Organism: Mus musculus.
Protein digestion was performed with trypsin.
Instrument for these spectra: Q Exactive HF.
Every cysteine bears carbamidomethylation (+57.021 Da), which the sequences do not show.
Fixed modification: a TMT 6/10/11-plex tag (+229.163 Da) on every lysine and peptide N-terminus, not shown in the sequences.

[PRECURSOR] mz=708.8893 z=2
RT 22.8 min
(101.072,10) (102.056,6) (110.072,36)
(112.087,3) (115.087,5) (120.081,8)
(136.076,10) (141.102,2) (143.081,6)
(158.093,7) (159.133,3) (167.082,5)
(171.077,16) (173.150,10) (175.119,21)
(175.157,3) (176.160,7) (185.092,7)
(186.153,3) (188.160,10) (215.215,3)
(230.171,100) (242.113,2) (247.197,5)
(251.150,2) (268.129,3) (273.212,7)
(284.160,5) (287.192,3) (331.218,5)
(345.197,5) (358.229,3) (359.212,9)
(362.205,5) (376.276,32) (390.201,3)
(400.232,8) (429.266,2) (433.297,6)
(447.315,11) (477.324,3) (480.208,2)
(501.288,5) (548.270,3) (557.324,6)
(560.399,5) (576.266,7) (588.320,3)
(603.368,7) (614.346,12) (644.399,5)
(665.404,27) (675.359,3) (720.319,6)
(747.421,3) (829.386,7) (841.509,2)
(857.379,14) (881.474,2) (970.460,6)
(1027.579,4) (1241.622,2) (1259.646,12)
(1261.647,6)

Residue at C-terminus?
K, that is, lysine.

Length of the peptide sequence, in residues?
It has 9 residues.

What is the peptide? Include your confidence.
CGESGHLAK
Reliability: near certain

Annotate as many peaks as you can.
y1 (376.276), y2 (447.315), y3 (560.399), y6 (841.509), y8 (1027.579), b1 (390.201), b3 (576.266), b5 (720.319), b6 (857.379), b7 (970.460), a1 (362.205), a3 (548.270), a6 (829.386), imm(E) (102.056), imm(H) (110.072), whole tag (230.171)

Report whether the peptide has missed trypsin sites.
Zero.

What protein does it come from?
CCHC-type zinc finger nucleic acid binding protein (Cnbp, P53996), residues 57 to 65.

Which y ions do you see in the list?
y1, y2, y3, y6 and y8.